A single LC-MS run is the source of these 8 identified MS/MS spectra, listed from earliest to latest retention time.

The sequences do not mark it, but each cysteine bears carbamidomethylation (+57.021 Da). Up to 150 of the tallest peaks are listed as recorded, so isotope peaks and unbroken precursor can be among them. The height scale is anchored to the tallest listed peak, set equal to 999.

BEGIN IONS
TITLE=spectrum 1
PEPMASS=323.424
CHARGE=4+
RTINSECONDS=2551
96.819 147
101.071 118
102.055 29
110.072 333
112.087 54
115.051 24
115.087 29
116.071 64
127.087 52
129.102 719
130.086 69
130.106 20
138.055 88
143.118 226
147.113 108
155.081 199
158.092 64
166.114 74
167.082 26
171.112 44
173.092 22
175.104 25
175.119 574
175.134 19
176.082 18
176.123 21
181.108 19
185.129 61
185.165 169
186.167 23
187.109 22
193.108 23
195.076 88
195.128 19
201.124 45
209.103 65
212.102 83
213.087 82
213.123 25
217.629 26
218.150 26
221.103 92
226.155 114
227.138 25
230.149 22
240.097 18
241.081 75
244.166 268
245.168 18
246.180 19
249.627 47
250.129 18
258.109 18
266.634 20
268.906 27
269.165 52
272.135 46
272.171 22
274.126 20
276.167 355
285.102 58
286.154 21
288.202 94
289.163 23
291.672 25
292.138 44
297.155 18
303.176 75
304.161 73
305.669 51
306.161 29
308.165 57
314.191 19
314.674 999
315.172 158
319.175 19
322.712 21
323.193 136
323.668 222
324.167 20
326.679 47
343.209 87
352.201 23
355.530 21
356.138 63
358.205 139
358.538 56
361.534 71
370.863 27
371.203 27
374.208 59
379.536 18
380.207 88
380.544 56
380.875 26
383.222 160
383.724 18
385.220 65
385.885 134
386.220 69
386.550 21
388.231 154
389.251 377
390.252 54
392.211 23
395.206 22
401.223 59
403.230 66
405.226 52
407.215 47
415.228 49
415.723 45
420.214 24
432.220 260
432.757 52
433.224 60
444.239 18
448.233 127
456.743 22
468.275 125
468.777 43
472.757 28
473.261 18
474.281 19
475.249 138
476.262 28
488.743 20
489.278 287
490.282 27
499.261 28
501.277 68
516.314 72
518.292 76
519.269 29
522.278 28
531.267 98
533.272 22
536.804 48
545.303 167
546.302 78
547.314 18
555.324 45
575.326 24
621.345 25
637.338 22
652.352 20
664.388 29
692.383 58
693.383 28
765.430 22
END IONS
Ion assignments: 110.072 imm H; 112.087 imm R-NH3; 129.102 y1-H2O; 130.086 y1-NH3; 130.106 y1-H2O M+1; 147.113 y1; 155.081 b2-CH4SO; 226.155 y2-H2O; 227.138 y2-NH3; 244.166 y2; 245.168 y2 M+1; 268.906 y9 4+; 269.165 y4 2+; 292.138 b3-CH4SO; 304.161 b8 3+; 326.679 y5 2+; 356.138 b3; 358.205 y9 3+; 358.538 y9 3+ M+1; 383.222 y6 2+; 383.724 y6 2+ M+1; 407.215 y10 3+; 432.757 y7 2+; 468.275 y8 2+; 468.777 y8 2+ M+1; 536.804 y9 2+; 575.326 b6-CH4SO; 652.352 y5; 765.430 y6
Candidate sequences:
1) AM[+15.9949]HAVIDRHPK, probability 0.99
Elemental formula: C55H91N19O15S
Matched intensity: 25%
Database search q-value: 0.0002

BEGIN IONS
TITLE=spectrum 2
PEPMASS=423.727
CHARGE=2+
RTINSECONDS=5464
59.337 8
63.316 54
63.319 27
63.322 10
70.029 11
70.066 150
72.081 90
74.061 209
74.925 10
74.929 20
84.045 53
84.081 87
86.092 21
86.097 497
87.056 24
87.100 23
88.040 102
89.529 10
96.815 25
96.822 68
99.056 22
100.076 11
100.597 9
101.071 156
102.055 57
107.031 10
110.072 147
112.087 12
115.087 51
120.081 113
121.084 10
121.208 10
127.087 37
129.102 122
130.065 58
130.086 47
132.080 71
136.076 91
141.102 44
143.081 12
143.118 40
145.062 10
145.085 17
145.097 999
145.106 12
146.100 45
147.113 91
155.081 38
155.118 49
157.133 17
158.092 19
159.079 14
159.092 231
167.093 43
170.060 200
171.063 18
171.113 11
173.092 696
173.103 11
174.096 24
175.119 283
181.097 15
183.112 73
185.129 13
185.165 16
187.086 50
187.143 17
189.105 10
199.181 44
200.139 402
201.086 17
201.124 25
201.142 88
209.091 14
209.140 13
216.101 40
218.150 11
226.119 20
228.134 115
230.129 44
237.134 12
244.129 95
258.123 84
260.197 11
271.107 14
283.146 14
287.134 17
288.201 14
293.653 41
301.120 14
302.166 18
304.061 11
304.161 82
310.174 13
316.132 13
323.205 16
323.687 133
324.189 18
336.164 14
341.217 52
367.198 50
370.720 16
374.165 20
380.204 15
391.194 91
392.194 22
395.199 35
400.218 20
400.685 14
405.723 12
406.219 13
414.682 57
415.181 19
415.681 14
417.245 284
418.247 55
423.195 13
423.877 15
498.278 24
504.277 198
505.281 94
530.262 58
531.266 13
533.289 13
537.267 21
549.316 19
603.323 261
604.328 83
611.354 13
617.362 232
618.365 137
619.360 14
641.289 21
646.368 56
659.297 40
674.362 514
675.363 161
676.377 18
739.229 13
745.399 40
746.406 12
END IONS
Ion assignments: 74.061 a1; 84.045 imm E-H2O; 86.097 imm L/I; 87.100 imm L/I M+1; 102.055 imm E; 112.087 imm R-NH3; 115.087 internal AA-CO; 143.081 internal AA; 145.097 a2; 146.100 a2 M+1; 155.081 b2-H2O; 158.092 y1-NH3; 159.092 imm W; 173.092 b2; 174.096 b2 M+1; 175.119 y1; 226.119 b3-H2O; 230.129 internal AW-CO; 244.129 b3; 258.123 internal AW; 287.134 y2-NH3; 293.653 y4-NH3 2+; 302.166 y4 2+; 304.161 y2; 400.218 y3-NH3; 417.245 y3; 418.247 y3 M+1; 603.323 y4; 604.328 y4 M+1; 674.362 y5; 675.363 y5 M+1; 745.399 y6; 746.406 y6 M+1
Candidate sequences:
1) TAAWLER, probability 0.99
Elemental formula: C38H59N11O11
Matched intensity: 51%
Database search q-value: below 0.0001
Likely co-fragmented peptide: NLLLSER, charge 2, m/z 422.75; its peaks: 228.134 b2; 341.217 b3; 391.194 y3; 504.277 y4; 617.362 y5

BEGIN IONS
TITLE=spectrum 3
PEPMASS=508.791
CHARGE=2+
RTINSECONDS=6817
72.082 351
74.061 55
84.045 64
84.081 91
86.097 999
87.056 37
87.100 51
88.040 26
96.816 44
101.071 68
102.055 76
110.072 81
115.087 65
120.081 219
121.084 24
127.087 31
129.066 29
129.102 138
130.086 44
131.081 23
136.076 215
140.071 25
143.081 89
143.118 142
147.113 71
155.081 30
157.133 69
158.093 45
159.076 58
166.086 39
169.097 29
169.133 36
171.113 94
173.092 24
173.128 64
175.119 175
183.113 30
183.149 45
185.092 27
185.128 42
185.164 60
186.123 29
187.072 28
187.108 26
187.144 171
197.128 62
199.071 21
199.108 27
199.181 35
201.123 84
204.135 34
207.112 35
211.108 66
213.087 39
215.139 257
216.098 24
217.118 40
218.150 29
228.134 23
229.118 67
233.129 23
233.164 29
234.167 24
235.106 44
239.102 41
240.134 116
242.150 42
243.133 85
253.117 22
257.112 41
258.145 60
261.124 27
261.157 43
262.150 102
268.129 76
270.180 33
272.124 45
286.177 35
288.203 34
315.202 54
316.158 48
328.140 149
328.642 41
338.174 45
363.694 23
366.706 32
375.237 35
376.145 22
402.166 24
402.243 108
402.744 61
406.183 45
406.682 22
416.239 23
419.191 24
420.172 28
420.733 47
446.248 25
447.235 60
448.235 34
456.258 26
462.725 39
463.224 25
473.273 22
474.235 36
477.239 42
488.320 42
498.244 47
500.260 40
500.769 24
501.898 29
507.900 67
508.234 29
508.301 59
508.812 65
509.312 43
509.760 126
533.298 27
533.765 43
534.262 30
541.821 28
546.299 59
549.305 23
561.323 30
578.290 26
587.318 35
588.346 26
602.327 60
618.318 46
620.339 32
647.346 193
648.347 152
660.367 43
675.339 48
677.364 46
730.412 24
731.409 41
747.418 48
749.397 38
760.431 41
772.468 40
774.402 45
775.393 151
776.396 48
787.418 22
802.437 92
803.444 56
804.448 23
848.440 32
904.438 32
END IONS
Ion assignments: 74.061 a1; 86.097 imm L/I; 87.056 imm N; 87.100 imm L/I M+1; 88.040 imm D; 158.093 y1-NH3; 175.119 y1; 187.144 a2; 197.128 b2-H2O; 215.139 b2; 286.177 b3; 618.318 y5; 731.409 y6; 802.437 y7; 803.444 y7 M+1; 804.448 y7 M+2
Candidate sequences:
1) TIAIINTDR, probability 0.95
Elemental formula: C43H77N13O15
Matched intensity: 23%
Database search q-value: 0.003

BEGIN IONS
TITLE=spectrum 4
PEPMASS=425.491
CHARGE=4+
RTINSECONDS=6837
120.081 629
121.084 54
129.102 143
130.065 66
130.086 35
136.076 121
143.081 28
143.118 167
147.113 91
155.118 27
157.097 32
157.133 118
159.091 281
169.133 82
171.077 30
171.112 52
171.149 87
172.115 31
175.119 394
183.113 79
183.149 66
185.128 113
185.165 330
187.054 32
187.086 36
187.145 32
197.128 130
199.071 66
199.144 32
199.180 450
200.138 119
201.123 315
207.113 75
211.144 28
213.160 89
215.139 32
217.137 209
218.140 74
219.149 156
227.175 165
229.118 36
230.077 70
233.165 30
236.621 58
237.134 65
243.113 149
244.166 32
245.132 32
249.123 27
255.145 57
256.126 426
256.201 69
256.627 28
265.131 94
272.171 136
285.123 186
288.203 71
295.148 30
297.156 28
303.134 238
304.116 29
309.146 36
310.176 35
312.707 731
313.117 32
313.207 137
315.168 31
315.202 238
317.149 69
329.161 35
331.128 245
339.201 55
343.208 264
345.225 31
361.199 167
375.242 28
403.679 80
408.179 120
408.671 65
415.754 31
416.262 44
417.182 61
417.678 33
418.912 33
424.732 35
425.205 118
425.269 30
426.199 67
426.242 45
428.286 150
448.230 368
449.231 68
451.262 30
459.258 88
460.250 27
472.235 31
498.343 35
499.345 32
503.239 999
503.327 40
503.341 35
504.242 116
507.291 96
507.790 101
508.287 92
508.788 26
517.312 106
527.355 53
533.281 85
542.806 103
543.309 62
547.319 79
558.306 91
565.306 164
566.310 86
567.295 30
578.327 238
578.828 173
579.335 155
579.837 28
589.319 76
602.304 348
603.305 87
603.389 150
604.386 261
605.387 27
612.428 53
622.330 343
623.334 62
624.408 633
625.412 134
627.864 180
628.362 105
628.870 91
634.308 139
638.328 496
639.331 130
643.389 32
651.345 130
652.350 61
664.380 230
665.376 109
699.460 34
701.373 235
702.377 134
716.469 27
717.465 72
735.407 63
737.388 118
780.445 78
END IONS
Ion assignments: 175.119 y1; 200.138 a2; 459.258 y7 2+; 460.250 b9 2+; 507.790 y8 2+; 558.306 y9 2+; 643.389 y5; 780.445 y6
Candidate sequences:
1) NLAATITPHHLQINR, probability 0.90
Elemental formula: C74H123N25O21
Matched intensity: 5%
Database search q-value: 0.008

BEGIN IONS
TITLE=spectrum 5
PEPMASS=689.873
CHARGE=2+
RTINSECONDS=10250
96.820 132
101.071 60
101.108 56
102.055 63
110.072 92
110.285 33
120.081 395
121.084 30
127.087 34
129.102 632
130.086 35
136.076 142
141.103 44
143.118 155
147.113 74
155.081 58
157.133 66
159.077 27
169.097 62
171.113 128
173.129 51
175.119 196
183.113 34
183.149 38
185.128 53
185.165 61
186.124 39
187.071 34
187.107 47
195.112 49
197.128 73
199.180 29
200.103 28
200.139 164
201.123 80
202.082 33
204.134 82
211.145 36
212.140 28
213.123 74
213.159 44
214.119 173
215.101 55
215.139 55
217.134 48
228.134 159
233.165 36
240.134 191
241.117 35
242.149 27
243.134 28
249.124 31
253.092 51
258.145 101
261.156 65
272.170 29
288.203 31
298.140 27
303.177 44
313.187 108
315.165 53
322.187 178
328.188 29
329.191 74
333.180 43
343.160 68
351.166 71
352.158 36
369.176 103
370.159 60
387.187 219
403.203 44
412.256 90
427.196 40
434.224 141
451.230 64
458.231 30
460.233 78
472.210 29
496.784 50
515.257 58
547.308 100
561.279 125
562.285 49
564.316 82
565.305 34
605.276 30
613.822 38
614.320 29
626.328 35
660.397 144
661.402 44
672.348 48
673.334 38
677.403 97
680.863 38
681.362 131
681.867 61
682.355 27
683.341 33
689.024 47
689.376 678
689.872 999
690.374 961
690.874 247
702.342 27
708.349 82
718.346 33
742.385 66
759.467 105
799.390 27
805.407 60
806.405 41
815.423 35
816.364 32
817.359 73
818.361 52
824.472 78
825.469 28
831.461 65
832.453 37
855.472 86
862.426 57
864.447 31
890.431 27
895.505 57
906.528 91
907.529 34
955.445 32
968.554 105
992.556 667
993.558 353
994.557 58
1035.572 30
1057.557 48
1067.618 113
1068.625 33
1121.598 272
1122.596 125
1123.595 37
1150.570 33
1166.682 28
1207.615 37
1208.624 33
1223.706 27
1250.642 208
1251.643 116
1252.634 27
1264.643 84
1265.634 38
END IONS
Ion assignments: 101.108 a1; 102.055 imm E; 120.081 imm F; 121.084 imm F M+1; 175.119 y1; 240.134 b2-H2O; 241.117 b2-NH3; 258.145 b2; 298.140 internal EPA; 322.187 y2; 343.160 b6-NH3 2+; 369.176 b3-H2O; 370.159 b3-NH3; 387.187 b3; 451.230 y3; 496.784 y8 2+; 564.316 y4; 677.403 y5; 680.863 precursor-H2O 2+; 681.362 precursor-NH3 2+; 681.867 precursor-NH3 2+ M+1; 689.872 precursor 2+; 690.374 precursor 2+ M+1; 690.874 precursor 2+ M+2; 702.342 b6; 815.423 b7; 824.472 y6; 825.469 y6 M+1; 895.505 y7; 992.556 y8; 993.558 y8 M+1; 994.557 y8 M+2; 1057.557 b9; 1121.598 y9; 1122.596 y9 M+1; 1123.595 y9 M+2; 1250.642 y10; 1251.643 y10 M+1
Candidate sequences:
1) KEEPAFLLEFR, probability 0.99
Elemental formula: C65H99N15O18
Matched intensity: 46%
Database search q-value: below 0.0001

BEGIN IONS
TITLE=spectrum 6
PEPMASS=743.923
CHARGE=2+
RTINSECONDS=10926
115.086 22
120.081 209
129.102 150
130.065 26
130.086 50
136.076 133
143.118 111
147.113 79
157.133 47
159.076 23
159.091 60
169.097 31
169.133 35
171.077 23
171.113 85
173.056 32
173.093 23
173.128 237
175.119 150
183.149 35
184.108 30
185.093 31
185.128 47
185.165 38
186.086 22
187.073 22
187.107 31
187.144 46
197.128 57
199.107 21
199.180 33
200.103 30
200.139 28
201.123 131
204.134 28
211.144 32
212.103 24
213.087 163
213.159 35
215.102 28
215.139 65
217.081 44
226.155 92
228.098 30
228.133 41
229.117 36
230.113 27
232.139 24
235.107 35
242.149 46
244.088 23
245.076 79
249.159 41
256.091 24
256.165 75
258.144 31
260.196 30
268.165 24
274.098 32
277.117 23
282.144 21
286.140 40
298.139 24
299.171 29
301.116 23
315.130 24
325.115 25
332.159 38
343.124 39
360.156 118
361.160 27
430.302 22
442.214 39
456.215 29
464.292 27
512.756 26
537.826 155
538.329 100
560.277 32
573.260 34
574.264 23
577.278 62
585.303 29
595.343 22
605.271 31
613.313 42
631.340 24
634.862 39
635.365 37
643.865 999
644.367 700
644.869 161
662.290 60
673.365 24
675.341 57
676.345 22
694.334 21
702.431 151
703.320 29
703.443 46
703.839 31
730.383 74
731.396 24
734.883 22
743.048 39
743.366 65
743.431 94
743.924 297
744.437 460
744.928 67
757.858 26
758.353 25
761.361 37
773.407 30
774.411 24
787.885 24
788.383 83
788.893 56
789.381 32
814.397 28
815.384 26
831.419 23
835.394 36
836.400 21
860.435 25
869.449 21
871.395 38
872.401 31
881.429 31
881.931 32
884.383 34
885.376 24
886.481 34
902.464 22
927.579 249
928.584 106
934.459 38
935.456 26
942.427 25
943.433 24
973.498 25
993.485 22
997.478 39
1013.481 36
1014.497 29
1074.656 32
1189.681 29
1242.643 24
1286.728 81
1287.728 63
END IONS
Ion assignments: 120.081 imm F; 173.128 a2; 175.119 y1; 201.123 b2; 268.165 internal PGI; 360.156 internal PDF; 361.160 internal PDF M+1; 464.292 y8 2+; 537.826 y9 2+; 538.329 y9 2+ M+1; 560.277 b5; 585.303 internal PDFPK; 595.343 y10 2+; 634.862 y11-H2O 2+; 635.365 y11-H2O 2+ M+1; 643.865 y11 2+; 644.367 y11 2+ M+1; 644.869 y11 2+ M+2; 702.431 y6; 743.924 precursor 2+; 927.579 y8; 928.584 y8 M+1; 1074.656 y9; 1189.681 y10; 1286.728 y11; 1287.728 y11 M+1
Candidate sequences:
1) SIPDFPKPGILFR, probability 0.95
Elemental formula: C72H111N17O17
Matched intensity: 44%
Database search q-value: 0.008

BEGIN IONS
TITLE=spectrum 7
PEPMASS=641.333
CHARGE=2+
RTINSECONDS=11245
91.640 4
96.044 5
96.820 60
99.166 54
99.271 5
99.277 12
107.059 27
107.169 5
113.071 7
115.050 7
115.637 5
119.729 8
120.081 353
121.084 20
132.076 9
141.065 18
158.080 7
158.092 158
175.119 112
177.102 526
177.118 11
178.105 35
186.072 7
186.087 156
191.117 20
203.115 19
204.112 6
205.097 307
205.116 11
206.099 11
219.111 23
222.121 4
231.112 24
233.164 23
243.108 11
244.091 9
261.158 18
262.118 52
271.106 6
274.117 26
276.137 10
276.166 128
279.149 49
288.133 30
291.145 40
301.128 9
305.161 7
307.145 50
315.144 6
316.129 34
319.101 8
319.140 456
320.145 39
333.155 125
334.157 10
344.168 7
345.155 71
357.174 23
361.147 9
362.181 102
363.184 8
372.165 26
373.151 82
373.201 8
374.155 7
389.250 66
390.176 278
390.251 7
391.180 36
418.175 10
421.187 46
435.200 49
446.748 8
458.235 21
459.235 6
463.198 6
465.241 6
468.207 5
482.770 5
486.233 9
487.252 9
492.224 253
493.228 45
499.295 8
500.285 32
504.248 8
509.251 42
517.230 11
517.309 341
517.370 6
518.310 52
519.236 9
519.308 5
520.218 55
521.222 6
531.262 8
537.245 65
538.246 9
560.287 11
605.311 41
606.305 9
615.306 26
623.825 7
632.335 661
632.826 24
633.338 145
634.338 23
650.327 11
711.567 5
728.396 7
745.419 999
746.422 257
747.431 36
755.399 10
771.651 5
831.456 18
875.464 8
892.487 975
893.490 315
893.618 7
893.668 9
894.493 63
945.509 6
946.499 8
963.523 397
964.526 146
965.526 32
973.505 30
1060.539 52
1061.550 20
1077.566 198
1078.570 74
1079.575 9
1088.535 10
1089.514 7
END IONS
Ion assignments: 120.081 imm F; 121.084 imm F M+1; 158.092 y1-NH3; 175.119 y1; 177.102 a2; 178.105 a2 M+1; 186.087 internal NA; 191.117 internal AF-CO; 205.097 b2; 206.099 b2 M+1; 219.111 internal AF; 233.164 internal FI-CO; 244.091 internal DQ; 261.158 internal FI; 262.118 internal FN; 276.166 y2; 291.145 a3; 301.128 b3-H2O; 319.140 b3; 320.145 b3 M+1; 333.155 internal FNA; 334.157 internal FNA M+1; 357.174 internal IDQ; 362.181 a4; 363.184 a4 M+1; 372.165 b4-H2O; 373.151 b4-NH3; 374.155 b4-NH3 M+1; 389.250 y3; 390.176 b4; 390.251 y3 M+1; 391.180 b4 M+1; 446.748 y7 2+; 499.295 y4-H2O; 500.285 y4-NH3; 504.248 internal FIDQ; 509.251 a5; 517.309 y4; 518.310 y4 M+1; 519.236 b5-H2O; 520.218 b5-NH3; 521.222 b5-NH3 M+1; 537.245 b5; 538.246 b5 M+1; 615.306 y5-NH3; 632.335 y5; 633.338 y5 M+1; 634.338 y5 M+2; 650.327 b6; 728.396 y6-NH3; 745.419 y6; 746.422 y6 M+1; 747.431 y6 M+2; 875.464 y7-NH3; 892.487 y7; 893.490 y7 M+1; 894.493 y7 M+2; 945.509 y8-H2O; 946.499 y8-NH3; 963.523 y8; 964.526 y8 M+1; 965.526 y8 M+2; 1060.539 y9-NH3; 1061.550 y9-NH3 M+1; 1077.566 y9; 1078.570 y9 M+1; 1079.575 y9 M+2
Candidate sequences:
1) GFNAFIDQITR, probability 0.99
Elemental formula: C58H88N16O17
Matched intensity: 86%
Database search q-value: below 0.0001

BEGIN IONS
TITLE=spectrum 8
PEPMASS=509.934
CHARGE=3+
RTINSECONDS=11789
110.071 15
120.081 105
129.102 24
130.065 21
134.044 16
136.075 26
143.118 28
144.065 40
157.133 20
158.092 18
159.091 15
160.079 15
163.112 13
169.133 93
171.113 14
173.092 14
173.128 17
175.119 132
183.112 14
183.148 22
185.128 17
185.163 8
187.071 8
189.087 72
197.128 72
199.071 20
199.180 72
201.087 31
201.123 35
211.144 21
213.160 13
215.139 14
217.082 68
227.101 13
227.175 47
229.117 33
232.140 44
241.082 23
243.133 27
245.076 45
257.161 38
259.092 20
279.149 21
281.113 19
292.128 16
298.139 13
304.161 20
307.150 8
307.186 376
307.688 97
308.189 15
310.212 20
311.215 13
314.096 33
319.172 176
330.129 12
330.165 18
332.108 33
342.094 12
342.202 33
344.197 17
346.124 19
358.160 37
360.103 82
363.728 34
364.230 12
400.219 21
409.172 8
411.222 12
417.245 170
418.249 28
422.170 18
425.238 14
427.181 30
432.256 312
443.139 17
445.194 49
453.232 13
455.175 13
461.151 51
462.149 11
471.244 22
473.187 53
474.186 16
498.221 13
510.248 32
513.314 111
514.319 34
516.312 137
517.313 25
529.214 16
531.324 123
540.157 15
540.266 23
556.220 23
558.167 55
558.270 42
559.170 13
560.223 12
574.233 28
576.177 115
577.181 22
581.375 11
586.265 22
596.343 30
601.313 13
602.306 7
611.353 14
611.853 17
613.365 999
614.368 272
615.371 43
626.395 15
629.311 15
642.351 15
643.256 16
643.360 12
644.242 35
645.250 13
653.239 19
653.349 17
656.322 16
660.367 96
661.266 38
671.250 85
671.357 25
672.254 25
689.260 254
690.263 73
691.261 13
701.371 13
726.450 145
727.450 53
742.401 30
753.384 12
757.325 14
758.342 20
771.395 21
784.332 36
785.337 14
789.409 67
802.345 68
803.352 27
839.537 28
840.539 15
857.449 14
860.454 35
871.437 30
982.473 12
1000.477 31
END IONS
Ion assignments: 158.092 y1-NH3; 169.133 internal PV-CO; 175.119 y1; 183.148 internal LP-CO; 185.163 internal VL-CO; 189.087 a2; 197.128 internal PV; 199.071 b2-H2O; 199.180 internal LI-CO; 201.123 internal DL-CO; 211.144 internal LP; 213.160 internal VL; 215.139 internal LE-CO; 217.082 b2; 227.175 internal LI; 229.117 internal DL; 243.133 internal LE; 245.076 internal DE; 304.161 y2; 307.186 y5 2+; 307.688 y5 2+ M+1; 308.189 y5 2+ M+2; 310.212 internal LPV; 314.096 b3-H2O; 332.108 b3; 342.094 internal DED-H2O; 342.202 internal DLI; 346.124 internal TDE; 358.160 internal EDL; 360.103 internal DED; 363.728 y6 2+; 364.230 y6 2+ M+1; 400.219 y3-NH3; 417.245 y3; 418.249 y3 M+1; 443.139 b4-H2O; 461.151 b4; 471.244 internal EDLI; 473.187 internal DEDL; 474.186 internal DEDL M+1; 516.312 y4; 517.313 y4 M+1; 558.167 b5-H2O; 559.170 b5-H2O M+1; 576.177 b5; 577.181 b5 M+1; 596.343 y5-NH3; 613.365 y5; 614.368 y5 M+1; 615.371 y5 M+2; 661.266 a6; 671.250 b6-H2O; 672.254 b6-H2O M+1; 689.260 b6; 690.263 b6 M+1; 691.261 b6 M+2; 726.450 y6; 727.450 y6 M+1; 784.332 b7-H2O; 785.337 b7-H2O M+1; 802.345 b7; 803.352 b7 M+1; 839.537 y7; 840.539 y7 M+1
Candidate sequences:
1) DTDEDLILPVLER, probability 0.99
Elemental formula: C66H110N16O25
Matched intensity: 64%
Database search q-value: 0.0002

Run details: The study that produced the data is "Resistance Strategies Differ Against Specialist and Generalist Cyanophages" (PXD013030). Sample conditions: organism: Synechococcus; treatment: uninfected. Proteolysis was carried out with trypsin. Precursors were fragmented using HCD; instrument: Q Exactive.